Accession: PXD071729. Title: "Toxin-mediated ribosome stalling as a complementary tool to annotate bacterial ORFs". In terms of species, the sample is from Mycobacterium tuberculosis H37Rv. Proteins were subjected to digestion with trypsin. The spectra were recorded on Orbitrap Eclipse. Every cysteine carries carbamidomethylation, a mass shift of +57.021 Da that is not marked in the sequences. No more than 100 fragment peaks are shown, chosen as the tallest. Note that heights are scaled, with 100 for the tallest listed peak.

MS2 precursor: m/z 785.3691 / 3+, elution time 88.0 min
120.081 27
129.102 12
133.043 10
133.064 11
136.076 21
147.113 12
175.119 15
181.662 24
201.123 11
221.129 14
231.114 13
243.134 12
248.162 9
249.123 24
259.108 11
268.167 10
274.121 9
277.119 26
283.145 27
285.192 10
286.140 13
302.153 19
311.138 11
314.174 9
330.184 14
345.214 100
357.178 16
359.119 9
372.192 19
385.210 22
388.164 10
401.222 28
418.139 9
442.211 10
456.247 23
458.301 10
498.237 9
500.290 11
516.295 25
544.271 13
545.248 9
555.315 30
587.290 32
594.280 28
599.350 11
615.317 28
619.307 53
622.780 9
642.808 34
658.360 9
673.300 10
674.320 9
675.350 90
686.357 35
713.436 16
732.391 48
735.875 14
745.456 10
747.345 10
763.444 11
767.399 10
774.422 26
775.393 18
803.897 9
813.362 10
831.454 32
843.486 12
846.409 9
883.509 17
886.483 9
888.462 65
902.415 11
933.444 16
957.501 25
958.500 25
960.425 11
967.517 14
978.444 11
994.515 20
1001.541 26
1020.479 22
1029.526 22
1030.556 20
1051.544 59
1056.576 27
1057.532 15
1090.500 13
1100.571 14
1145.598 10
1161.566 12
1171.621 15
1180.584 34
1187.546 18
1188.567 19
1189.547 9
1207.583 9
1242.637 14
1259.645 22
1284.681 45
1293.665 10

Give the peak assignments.
147.113: y1 +K
248.162: y2 +T
345.214: y3 +P
458.301: y4 +I
675.350: y6 +GC
774.422: y7 +V
888.462: y8 +N
1001.541: y9 +L
1161.566: y10 +C
545.248: b5
673.300: b6 +Q
978.444: b9 +GTF
129.102: y1-H2O
803.897: y15-H2O++
813.362: b8-H2O
960.425: b9-H2O
388.164: int CLN
418.139: int CEQ
120.081: Imm-F
133.043: Imm-C(cam)

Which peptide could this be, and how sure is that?
AAICEQGTFGGTCLNVGCIPTK [99%]
Likely also present: EFLEGYVIGQDTAK [z=2] - b2 277.119, y6 619.307, y7 732.391, y8 831.454, y10 1051.544, y11 1180.584, y12 1293.665